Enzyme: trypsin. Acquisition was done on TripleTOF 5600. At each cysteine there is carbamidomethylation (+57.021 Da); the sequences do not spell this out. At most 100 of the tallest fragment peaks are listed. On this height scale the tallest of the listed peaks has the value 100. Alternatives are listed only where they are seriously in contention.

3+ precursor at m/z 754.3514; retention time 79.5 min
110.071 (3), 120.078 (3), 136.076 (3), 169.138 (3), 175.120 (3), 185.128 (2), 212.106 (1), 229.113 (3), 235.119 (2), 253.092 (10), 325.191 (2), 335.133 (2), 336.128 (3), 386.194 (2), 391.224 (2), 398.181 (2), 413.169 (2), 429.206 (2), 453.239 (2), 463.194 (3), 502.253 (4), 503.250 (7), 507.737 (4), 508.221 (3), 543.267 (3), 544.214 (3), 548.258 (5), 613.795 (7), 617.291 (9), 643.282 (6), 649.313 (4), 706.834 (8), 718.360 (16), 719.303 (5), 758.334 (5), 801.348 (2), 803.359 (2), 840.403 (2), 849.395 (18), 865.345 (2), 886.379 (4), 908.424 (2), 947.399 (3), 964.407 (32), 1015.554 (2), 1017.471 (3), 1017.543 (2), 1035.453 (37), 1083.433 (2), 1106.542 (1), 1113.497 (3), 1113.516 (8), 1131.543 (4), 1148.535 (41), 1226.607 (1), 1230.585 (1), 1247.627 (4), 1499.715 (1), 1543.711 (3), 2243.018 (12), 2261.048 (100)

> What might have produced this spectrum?
- DHT(+79.97)KPVQQVLADMTNGGVDR (prob. 0.99)

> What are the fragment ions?
175.120 [y1] | 503.250 [y5] | 617.291 [y6] | 718.360 [y7] | 849.395 [y8] | 964.407 [y9] | 1035.453 [y10] | 1148.535 [y11] | 1247.627 [y12] | 253.092 [b2] | 758.334 [b6] | 886.379 [b7] | 1113.516 [b9] | 1226.607 [b10] | 613.795 [b10^2] | 649.313 [b11^2] | 706.834 [b12^2] | 1543.711 [b13] | 908.424 [b16^2] | 429.206 [y4-NH3] | 947.399 [y9-NH3] | 1230.585 [y12-NH3] | 336.128 [b3-H3PO4] | 548.258 [b9-H2O^2] | 2261.048 [parent] | 185.128 [internal-LA] | 110.071 [imm. H]